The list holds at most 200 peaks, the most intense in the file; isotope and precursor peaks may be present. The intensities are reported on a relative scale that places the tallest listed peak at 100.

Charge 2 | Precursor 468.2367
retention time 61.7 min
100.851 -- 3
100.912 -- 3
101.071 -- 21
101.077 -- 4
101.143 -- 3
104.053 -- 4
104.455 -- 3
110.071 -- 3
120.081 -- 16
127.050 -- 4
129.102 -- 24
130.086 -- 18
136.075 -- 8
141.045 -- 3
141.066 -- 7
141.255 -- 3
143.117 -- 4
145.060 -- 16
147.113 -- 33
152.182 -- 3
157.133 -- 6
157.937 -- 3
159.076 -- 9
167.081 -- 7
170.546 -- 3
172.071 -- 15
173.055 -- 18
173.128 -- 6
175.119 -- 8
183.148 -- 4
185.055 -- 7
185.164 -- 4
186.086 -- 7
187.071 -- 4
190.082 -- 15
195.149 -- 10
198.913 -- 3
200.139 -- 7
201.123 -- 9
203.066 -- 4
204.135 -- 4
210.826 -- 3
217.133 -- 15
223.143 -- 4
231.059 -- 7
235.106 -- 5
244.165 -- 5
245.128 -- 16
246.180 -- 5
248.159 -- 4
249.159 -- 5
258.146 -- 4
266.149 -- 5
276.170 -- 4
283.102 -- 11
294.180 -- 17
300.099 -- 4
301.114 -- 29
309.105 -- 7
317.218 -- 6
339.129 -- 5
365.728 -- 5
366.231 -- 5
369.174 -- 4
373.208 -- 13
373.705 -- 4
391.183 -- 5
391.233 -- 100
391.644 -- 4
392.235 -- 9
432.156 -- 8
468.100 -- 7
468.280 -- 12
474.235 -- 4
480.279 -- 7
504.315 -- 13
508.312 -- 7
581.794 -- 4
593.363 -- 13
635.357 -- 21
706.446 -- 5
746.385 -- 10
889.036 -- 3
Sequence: DGQMIPFK
How sure: near certain
Also possible: none in contention
Modified residues: none
Calculated monoisotopic mass: 934.4582 Da
Error: +0.6 ppm
Matched intensity: 54%
Backbone bonds with an ion: 6 of 7
Protein: Remorin C-terminal domain-containing protein (AXG93_4332s1040, A0A176W2E2)
Taxon: Marchantia polymorpha
Observed mass: 934.459 Da
Order not shown by the fragments: D1-G2
Assignments:
m/z 101.071: Imm-Q
m/z 104.053: Imm-M
m/z 120.081: Imm-F
m/z 129.102: y1-H2O
m/z 130.086: y1-NH3
m/z 145.060: a2
m/z 147.113: y1
m/z 173.055: b2
m/z 186.086: internal GQ
m/z 217.133: internal PF-CO
m/z 245.128: internal PF
m/z 276.170: y2-H2O
m/z 283.102: b3-H2O
m/z 294.180: y2
m/z 301.114: b3
m/z 391.233: y3
m/z 392.235: y3 isotope
m/z 432.156: b4
m/z 504.315: y4
m/z 635.357: y5
m/z 746.385: y6-NH3
Likely also present: DDILYAVK (2+, m/z 468.76): b2 231.059, y2 246.180, y3 317.218, y4 480.279, y5 593.363, y6 706.446

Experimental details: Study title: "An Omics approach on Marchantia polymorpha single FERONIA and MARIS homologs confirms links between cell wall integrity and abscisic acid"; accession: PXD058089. The sample analysed here came from Marchantia polymorpha. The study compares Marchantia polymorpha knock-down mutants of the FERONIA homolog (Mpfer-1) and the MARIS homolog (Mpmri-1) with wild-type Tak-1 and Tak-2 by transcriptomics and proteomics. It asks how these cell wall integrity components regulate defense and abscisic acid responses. Sample conditions: run type: fraction series; material: thallus with rhizoids; pooled conditions: Tak-1, Tak-2, Mpfer-1, Mpmri-1; extract: strong cation exchange fractionation; fraction: SCX fraction 5. Proteolytic enzyme: trypsin. These are HCD spectra acquired on Q Exactive Plus.